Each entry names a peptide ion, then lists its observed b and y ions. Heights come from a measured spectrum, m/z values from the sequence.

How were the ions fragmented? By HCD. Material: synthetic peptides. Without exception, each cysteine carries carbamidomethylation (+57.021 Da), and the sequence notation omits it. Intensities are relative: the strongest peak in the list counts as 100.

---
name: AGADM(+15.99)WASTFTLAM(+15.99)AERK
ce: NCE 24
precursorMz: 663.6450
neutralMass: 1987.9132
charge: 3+
peaks:
- {mass_to_charge: 129.0659, i: 10, ann: "b2"}
- {mass_to_charge: 147.1128, i: 4, ann: "y1"}
- {mass_to_charge: 200.1030, i: 10, ann: "b3"}
- {mass_to_charge: 303.2139, i: 6, ann: "y2"}
- {mass_to_charge: 315.1299, i: 16, ann: "b4"}
- {mass_to_charge: 361.1867, i: 4, ann: "y6(2+)"}
- {mass_to_charge: 417.7287, i: 2, ann: "y7(2+)"}
- {mass_to_charge: 462.1653, i: 11, ann: "b5"}
- {mass_to_charge: 468.2526, i: 3, ann: "y8(2+)"}
- {mass_to_charge: 503.2936, i: 3, ann: "y4"}
- {mass_to_charge: 541.7868, i: 4, ann: "y9(2+)"}
- {mass_to_charge: 592.3106, i: 5, ann: "y10(2+)"}
- {mass_to_charge: 635.8267, i: 40, ann: "y11(2+)"}
- {mass_to_charge: 648.2446, i: 8, ann: "b6"}
- {mass_to_charge: 650.3290, i: 7, ann: "y5"}
- {mass_to_charge: 671.3452, i: 100, ann: "y12(2+)"}
- {mass_to_charge: 719.2817, i: 5, ann: "b7"}
- {mass_to_charge: 721.3661, i: 8, ann: "y6"}
- {mass_to_charge: 764.3848, i: 95, ann: "y13(2+)"}
- {mass_to_charge: 834.4502, i: 4, ann: "y7"}
- {mass_to_charge: 837.9025, i: 44, ann: "y14(2+)"}
- {mass_to_charge: 895.4160, i: 38, ann: "y15(2+)"}
- {mass_to_charge: 930.9346, i: 12, ann: "y16(2+)"}
- {mass_to_charge: 935.4979, i: 3, ann: "y8"}
- {mass_to_charge: 959.4453, i: 8, ann: "y17(2+)"}
- {mass_to_charge: 1155.4775, i: 2, ann: "b11"}

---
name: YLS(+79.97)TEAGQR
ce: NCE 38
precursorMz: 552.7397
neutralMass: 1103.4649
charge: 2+
peaks:
- {mass_to_charge: 175.1190, i: 33, ann: "y1"}
- {mass_to_charge: 277.1547, i: 20, ann: "b2"}
- {mass_to_charge: 303.1775, i: 6, ann: "y2"}
- {mass_to_charge: 360.1990, i: 34, ann: "y3"}
- {mass_to_charge: 431.2361, i: 100, ann: "y4"}
- {mass_to_charge: 444.1530, i: 4, ann: "b3"}
- {mass_to_charge: 560.2787, i: 52, ann: "y5"}
- {mass_to_charge: 661.3264, i: 61, ann: "y6"}
- {mass_to_charge: 828.3248, i: 11, ann: "y7"}

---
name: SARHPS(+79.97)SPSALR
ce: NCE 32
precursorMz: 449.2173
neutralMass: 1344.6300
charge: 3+
peaks:
- {mass_to_charge: 158.0924, i: 3, ann: "b3(2+)"}
- {mass_to_charge: 159.0764, i: 3, ann: "b2"}
- {mass_to_charge: 175.1190, i: 19, ann: "y1"}
- {mass_to_charge: 226.6219, i: 12, ann: "b4(2+)"}
- {mass_to_charge: 272.1661, i: 31, ann: "y5(2+)"}
- {mass_to_charge: 275.1483, i: 3, ann: "b5(2+)"}
- {mass_to_charge: 288.2030, i: 3, ann: "y2"}
- {mass_to_charge: 315.1775, i: 47, ann: "b3"}
- {mass_to_charge: 315.6821, i: 2, ann: "y6(2+)"}
- {mass_to_charge: 358.6474, i: 2, ann: "b6(2+)"}
- {mass_to_charge: 359.2401, i: 10, ann: "y3"}
- {mass_to_charge: 446.2722, i: 28, ann: "y4"}
- {mass_to_charge: 447.7077, i: 8, ann: "y8(2+)"}
- {mass_to_charge: 452.2365, i: 100, ann: "b4"}
- {mass_to_charge: 543.3250, i: 64, ann: "y5"}
- {mass_to_charge: 630.3569, i: 22, ann: "y6"}

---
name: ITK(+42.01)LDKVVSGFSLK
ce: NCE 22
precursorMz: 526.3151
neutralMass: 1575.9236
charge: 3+
peaks:
- {mass_to_charge: 147.1128, i: 2, ann: "y1"}
- {mass_to_charge: 215.1390, i: 16, ann: "b2"}
- {mass_to_charge: 319.6790, i: 8, ann: "y6(2+)"}
- {mass_to_charge: 369.2133, i: 17, ann: "y7(2+)"}
- {mass_to_charge: 371.2289, i: 8, ann: "b6(2+)"}
- {mass_to_charge: 385.2445, i: 5, ann: "b3"}
- {mass_to_charge: 418.7475, i: 6, ann: "y8(2+)"}
- {mass_to_charge: 420.7631, i: 25, ann: "b7(2+)"}
- {mass_to_charge: 470.2973, i: 30, ann: "b8(2+)"}
- {mass_to_charge: 482.7949, i: 4, ann: "y9(2+)"}
- {mass_to_charge: 494.2973, i: 3, ann: "y4"}
- {mass_to_charge: 498.3286, i: 4, ann: "b4"}
- {mass_to_charge: 513.8134, i: 9, ann: "b9(2+)"}
- {mass_to_charge: 540.3084, i: 9, ann: "y10(2+)"}
- {mass_to_charge: 542.3240, i: 2, ann: "b10(2+)"}
- {mass_to_charge: 551.3188, i: 17, ann: "y5"}
- {mass_to_charge: 596.8505, i: 24, ann: "y11(2+)"}
- {mass_to_charge: 613.3555, i: 5, ann: "b5"}
- {mass_to_charge: 638.3508, i: 78, ann: "y6"}
- {mass_to_charge: 659.3743, i: 1, ann: "b12(2+)"}
- {mass_to_charge: 681.9032, i: 95, ann: "y12(2+)"}
- {mass_to_charge: 732.4271, i: 100, ann: "y13(2+)"}
- {mass_to_charge: 737.4192, i: 43, ann: "y7"}
- {mass_to_charge: 741.4505, i: 16, ann: "b6"}
- {mass_to_charge: 836.4876, i: 5, ann: "y8"}
- {mass_to_charge: 840.5189, i: 37, ann: "b7"}
- {mass_to_charge: 939.5873, i: 5, ann: "b8"}

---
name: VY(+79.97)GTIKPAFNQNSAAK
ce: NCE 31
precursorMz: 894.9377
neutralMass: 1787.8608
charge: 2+
peaks:
- {mass_to_charge: 147.1128, i: 5, ann: "y1"}
- {mass_to_charge: 218.1499, i: 9, ann: "y2"}
- {mass_to_charge: 289.1870, i: 5, ann: "y3"}
- {mass_to_charge: 343.1053, i: 19, ann: "b2"}
- {mass_to_charge: 376.2191, i: 5, ann: "y4"}
- {mass_to_charge: 400.1268, i: 9, ann: "b3"}
- {mass_to_charge: 490.2620, i: 7, ann: "y5"}
- {mass_to_charge: 501.1745, i: 38, ann: "b4"}
- {mass_to_charge: 524.2645, i: 1, ann: "y10(2+)"}
- {mass_to_charge: 588.3120, i: 4, ann: "y11(2+)"}
- {mass_to_charge: 614.2585, i: 16, ann: "b5"}
- {mass_to_charge: 618.3206, i: 3, ann: "y6"}
- {mass_to_charge: 695.3779, i: 1, ann: "y13(2+)"}
- {mass_to_charge: 723.8886, i: 7, ann: "y14(2+)"}
- {mass_to_charge: 732.3635, i: 7, ann: "y7"}
- {mass_to_charge: 742.3535, i: 5, ann: "b6"}
- {mass_to_charge: 750.8478, i: 2, ann: "b13(2+)"}
- {mass_to_charge: 845.4034, i: 4, ann: "y15(2+)"}
- {mass_to_charge: 879.4319, i: 6, ann: "y8"}
- {mass_to_charge: 910.4434, i: 2, ann: "b8"}
- {mass_to_charge: 950.4690, i: 5, ann: "y9"}
- {mass_to_charge: 1047.5217, i: 100, ann: "y10"}
- {mass_to_charge: 1057.5118, i: 3, ann: "b9"}
- {mass_to_charge: 1171.5547, i: 2, ann: "b10"}
- {mass_to_charge: 1175.6167, i: 29, ann: "y11"}
- {mass_to_charge: 1288.7008, i: 5, ann: "y12"}
- {mass_to_charge: 1299.6133, i: 3, ann: "b11"}
- {mass_to_charge: 1389.7485, i: 1, ann: "y13"}
- {mass_to_charge: 1413.6562, i: 1, ann: "b12"}
- {mass_to_charge: 1446.7699, i: 2, ann: "y14"}

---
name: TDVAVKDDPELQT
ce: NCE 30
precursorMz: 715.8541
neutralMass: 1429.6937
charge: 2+
peaks:
- {mass_to_charge: 120.0655, i: 14, ann: "y1"}
- {mass_to_charge: 217.0819, i: 67, ann: "b2"}
- {mass_to_charge: 248.1241, i: 53, ann: "y2"}
- {mass_to_charge: 316.1503, i: 64, ann: "b3"}
- {mass_to_charge: 361.2082, i: 8, ann: "y3"}
- {mass_to_charge: 387.1874, i: 58, ann: "b4"}
- {mass_to_charge: 486.2558, i: 33, ann: "b5"}
- {mass_to_charge: 535.7537, i: 27, ann: "b10(2+)"}
- {mass_to_charge: 587.3035, i: 18, ann: "y5"}
- {mass_to_charge: 656.3250, i: 9, ann: "b12(2+)"}
- {mass_to_charge: 729.3777, i: 6, ann: "b7"}
- {mass_to_charge: 844.4047, i: 55, ann: "b8"}
- {mass_to_charge: 945.4524, i: 24, ann: "y8"}
- {mass_to_charge: 1044.5208, i: 12, ann: "y9"}
- {mass_to_charge: 1070.5000, i: 100, ann: "b10"}
- {mass_to_charge: 1115.5579, i: 19, ann: "y10"}
- {mass_to_charge: 1183.5841, i: 54, ann: "b11"}

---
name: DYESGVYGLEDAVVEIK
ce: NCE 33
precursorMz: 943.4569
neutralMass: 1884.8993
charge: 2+
peaks:
- {mass_to_charge: 147.1128, i: 14, ann: "y1"}
- {mass_to_charge: 260.1969, i: 23, ann: "y2"}
- {mass_to_charge: 279.0975, i: 63, ann: "b2"}
- {mass_to_charge: 389.2395, i: 22, ann: "y3"}
- {mass_to_charge: 408.1401, i: 35, ann: "b3"}
- {mass_to_charge: 488.3079, i: 49, ann: "y4"}
- {mass_to_charge: 495.1722, i: 7, ann: "b4"}
- {mass_to_charge: 552.1936, i: 23, ann: "b5"}
- {mass_to_charge: 587.3763, i: 16, ann: "y5"}
- {mass_to_charge: 651.2620, i: 24, ann: "b6"}
- {mass_to_charge: 658.4134, i: 26, ann: "y6"}
- {mass_to_charge: 773.4404, i: 19, ann: "y7"}
- {mass_to_charge: 814.3254, i: 4, ann: "b7"}
- {mass_to_charge: 871.3469, i: 2, ann: "b8"}
- {mass_to_charge: 902.4829, i: 33, ann: "y8"}
- {mass_to_charge: 1015.5670, i: 18, ann: "y9"}
- {mass_to_charge: 1072.5885, i: 89, ann: "y10"}
- {mass_to_charge: 1235.6519, i: 100, ann: "y11"}
- {mass_to_charge: 1334.7202, i: 9, ann: "y12"}
- {mass_to_charge: 1391.7417, i: 17, ann: "y13"}
- {mass_to_charge: 1478.7737, i: 17, ann: "y14"}

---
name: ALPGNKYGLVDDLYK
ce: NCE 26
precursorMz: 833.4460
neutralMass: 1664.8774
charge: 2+
peaks:
- {mass_to_charge: 147.1128, i: 3, ann: "y1"}
- {mass_to_charge: 185.1284, i: 2, ann: "b2"}
- {mass_to_charge: 310.1761, i: 4, ann: "y2"}
- {mass_to_charge: 423.2602, i: 3, ann: "y3"}
- {mass_to_charge: 538.2871, i: 3, ann: "y4"}
- {mass_to_charge: 653.3141, i: 2, ann: "y5"}
- {mass_to_charge: 664.3483, i: 1, ann: "y11(2+)"}
- {mass_to_charge: 692.8590, i: 1, ann: "y12(2+)"}
- {mass_to_charge: 741.3854, i: 100, ann: "y13(2+)"}
- {mass_to_charge: 744.4039, i: 1, ann: "b7"}
- {mass_to_charge: 752.3825, i: 2, ann: "y6"}
- {mass_to_charge: 797.9274, i: 3, ann: "y14(2+)"}
- {mass_to_charge: 801.4254, i: 1, ann: "b8"}
- {mass_to_charge: 922.4880, i: 5, ann: "y8"}
- {mass_to_charge: 1085.5514, i: 7, ann: "y9"}
- {mass_to_charge: 1128.6047, i: 2, ann: "b11"}
- {mass_to_charge: 1213.6464, i: 2, ann: "y10"}
- {mass_to_charge: 1243.6317, i: 1, ann: "b12"}
- {mass_to_charge: 1356.7158, i: 2, ann: "b13"}
- {mass_to_charge: 1481.7634, i: 3, ann: "y13"}

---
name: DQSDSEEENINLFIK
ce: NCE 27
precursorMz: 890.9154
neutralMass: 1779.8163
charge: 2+
peaks:
- {mass_to_charge: 147.1128, i: 30, ann: "y1"}
- {mass_to_charge: 244.0928, i: 100, ann: "b2"}
- {mass_to_charge: 260.1969, i: 29, ann: "y2"}
- {mass_to_charge: 331.1248, i: 18, ann: "b3"}
- {mass_to_charge: 407.2653, i: 42, ann: "y3"}
- {mass_to_charge: 446.1518, i: 18, ann: "b4"}
- {mass_to_charge: 520.3494, i: 21, ann: "y4"}
- {mass_to_charge: 634.3923, i: 40, ann: "y5"}
- {mass_to_charge: 747.4763, i: 15, ann: "y6"}
- {mass_to_charge: 791.2690, i: 6, ann: "b7"}
- {mass_to_charge: 861.5193, i: 29, ann: "y7"}
- {mass_to_charge: 990.5618, i: 48, ann: "y8"}
- {mass_to_charge: 1119.6045, i: 52, ann: "y9"}
- {mass_to_charge: 1248.6471, i: 30, ann: "y10"}
- {mass_to_charge: 1335.6791, i: 37, ann: "y11"}
- {mass_to_charge: 1450.7061, i: 24, ann: "y12"}
- {mass_to_charge: 1537.7380, i: 59, ann: "y13"}

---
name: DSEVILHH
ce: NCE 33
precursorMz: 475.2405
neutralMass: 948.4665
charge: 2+
peaks:
- {mass_to_charge: 156.0768, i: 100, ann: "y1"}
- {mass_to_charge: 203.0663, i: 42, ann: "b2"}
- {mass_to_charge: 260.1555, i: 4, ann: "y4(2+)"}
- {mass_to_charge: 293.1357, i: 63, ann: "y2"}
- {mass_to_charge: 309.6897, i: 6, ann: "y5(2+)"}
- {mass_to_charge: 332.1089, i: 55, ann: "b3"}
- {mass_to_charge: 406.2197, i: 61, ann: "y3"}
- {mass_to_charge: 417.7271, i: 4, ann: "y7(2+)"}
- {mass_to_charge: 431.1772, i: 24, ann: "b4"}
- {mass_to_charge: 519.3038, i: 88, ann: "y4"}
- {mass_to_charge: 544.2613, i: 4, ann: "b5"}
- {mass_to_charge: 618.3722, i: 70, ann: "y5"}
- {mass_to_charge: 747.4148, i: 25, ann: "y6"}
- {mass_to_charge: 834.4468, i: 2, ann: "y7"}

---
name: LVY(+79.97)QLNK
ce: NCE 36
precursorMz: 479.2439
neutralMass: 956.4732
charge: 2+
peaks:
- {mass_to_charge: 147.1128, i: 29, ann: "y1"}
- {mass_to_charge: 213.1598, i: 33, ann: "b2"}
- {mass_to_charge: 261.1557, i: 67, ann: "y2"}
- {mass_to_charge: 374.2398, i: 44, ann: "y3"}
- {mass_to_charge: 422.7019, i: 9, ann: "y6(2+)"}
- {mass_to_charge: 456.1894, i: 26, ann: "b3"}
- {mass_to_charge: 502.2984, i: 12, ann: "y4"}
- {mass_to_charge: 584.2480, i: 33, ann: "b4"}
- {mass_to_charge: 697.3320, i: 2, ann: "b5"}
- {mass_to_charge: 745.3280, i: 100, ann: "y5"}
- {mass_to_charge: 844.3964, i: 48, ann: "y6"}